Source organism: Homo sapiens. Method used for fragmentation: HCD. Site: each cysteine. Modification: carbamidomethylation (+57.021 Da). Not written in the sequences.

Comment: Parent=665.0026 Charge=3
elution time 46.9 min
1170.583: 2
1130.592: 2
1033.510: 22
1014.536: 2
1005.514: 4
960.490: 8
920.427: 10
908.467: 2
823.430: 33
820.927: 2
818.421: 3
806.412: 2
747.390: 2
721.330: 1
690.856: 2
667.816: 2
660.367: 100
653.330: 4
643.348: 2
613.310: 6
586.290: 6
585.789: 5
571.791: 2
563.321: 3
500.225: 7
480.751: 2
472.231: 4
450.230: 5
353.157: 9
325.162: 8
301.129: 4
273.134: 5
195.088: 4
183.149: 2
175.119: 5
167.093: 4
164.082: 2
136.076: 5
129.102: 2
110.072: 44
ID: ASGHFLSYGLHYPITSSR (0.99)
Molecular formula: C91H133N25O26 | Bonds covered: 11 of 17 | Species: Homo sapiens | Measured neutral mass: 1991.986 Da | Order not shown by the fragments: A1-H4, S7-Y8, T15-S17
Labelled peaks: y_1 +R 175.12; y_4 +TSS 450.23; y_5 +I 563.32; y_6 +P 660.37; y_7 +Y 823.43; y_8 +H 960.49; y_8^2+ 480.75; y_10 +GL 1130.59; y_12^2+ +SY 690.86; y_13^2+ +L 747.39; y_14^2+ +F 820.93; b_4 353.16; b_5 +F 500.23; b_6 +L 613.31; b_9 +SYG 920.43; b_10 +L 1033.51; b_11^2+ +H 585.79; y_6-17 643.35; y_7-17 806.41; y_8-17^2+ 472.23; a_4 325.16; a_10 1005.51; GH-28 internal 167.09; GH internal 195.09; HY-28 internal 273.13; HY internal 301.13; imm(H) 110.07; imm(Y) 136.08; b_11^2+ M+1 586.29